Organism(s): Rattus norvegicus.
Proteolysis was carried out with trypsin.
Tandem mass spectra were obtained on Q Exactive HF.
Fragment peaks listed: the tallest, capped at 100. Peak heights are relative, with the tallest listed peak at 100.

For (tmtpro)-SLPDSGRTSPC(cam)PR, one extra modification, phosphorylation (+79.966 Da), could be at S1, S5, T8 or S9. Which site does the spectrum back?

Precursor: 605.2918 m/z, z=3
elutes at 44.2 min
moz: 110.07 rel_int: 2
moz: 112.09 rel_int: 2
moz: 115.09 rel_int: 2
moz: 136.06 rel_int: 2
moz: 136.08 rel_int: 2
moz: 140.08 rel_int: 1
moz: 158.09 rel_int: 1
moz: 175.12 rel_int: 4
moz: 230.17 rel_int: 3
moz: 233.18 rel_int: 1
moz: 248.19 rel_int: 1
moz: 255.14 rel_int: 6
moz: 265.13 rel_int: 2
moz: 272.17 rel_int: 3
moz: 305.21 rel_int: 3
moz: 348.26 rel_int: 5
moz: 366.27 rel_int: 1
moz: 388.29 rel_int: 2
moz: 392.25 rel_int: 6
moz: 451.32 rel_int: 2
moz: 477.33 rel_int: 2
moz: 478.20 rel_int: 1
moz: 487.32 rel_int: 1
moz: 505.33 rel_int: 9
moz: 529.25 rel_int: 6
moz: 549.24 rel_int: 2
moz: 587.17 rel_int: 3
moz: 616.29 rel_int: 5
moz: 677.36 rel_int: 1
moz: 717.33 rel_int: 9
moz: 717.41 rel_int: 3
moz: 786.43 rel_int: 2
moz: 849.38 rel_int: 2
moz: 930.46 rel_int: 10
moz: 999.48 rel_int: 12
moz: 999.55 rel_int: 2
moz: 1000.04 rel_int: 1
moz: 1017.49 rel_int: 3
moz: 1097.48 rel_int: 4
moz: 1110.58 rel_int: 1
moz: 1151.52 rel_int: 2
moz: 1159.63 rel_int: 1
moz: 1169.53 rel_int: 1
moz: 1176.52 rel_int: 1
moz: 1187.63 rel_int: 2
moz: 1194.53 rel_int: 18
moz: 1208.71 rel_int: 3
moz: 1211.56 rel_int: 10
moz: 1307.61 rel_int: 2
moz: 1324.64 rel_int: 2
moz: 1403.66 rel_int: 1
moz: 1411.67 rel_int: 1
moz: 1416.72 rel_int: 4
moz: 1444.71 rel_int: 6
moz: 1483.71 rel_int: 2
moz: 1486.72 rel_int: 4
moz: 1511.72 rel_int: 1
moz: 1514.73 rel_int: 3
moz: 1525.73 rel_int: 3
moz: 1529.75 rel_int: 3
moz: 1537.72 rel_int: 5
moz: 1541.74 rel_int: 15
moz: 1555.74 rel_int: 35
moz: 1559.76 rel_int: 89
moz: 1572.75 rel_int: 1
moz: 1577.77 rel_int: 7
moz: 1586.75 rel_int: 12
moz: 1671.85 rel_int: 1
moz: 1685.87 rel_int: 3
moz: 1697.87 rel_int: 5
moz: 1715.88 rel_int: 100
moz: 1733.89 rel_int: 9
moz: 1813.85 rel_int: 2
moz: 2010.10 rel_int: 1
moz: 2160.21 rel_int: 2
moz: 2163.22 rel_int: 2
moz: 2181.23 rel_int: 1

Checked against y6 at 717.33 and y8 at 930.46: S5 fits, no fit for T8. There is a fit between b1 at 392.25, b2 at 505.33 and b4 at 717.41 and S5, and none between b1 at 392.25, b2 at 505.33 and b4 at 717.41 and S1. Agreement with y5 at 616.29, y6 at 717.33 and y8 at 930.46 is found for S5 but not for S9. The modification lies on S5, hence (tmtpro)-SLPDS(ph)GRTSPC(cam)PR.

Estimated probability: 0.99
Interpreted peaks: Imm-R-17 = 112.09, y1-17 = 158.09, y1 = 175.12, y2-17 = 255.14, y4^2+ = 265.13, y2 = 272.17, whole tag = 305.21, b1 = 392.25, a2 = 477.33, b2-18 = 487.32, b2 = 505.33, y4 = 529.25, y5 = 616.29, y6 = 717.33, b4 = 717.41, b5-98 = 786.43, y8 = 930.46, y9-98 = 999.48, b7-98 = 999.55, b9-98 = 1187.63, y11-98 = 1211.56, y12-98 = 1324.64, b11-98 = 1444.71, precursor = 1813.85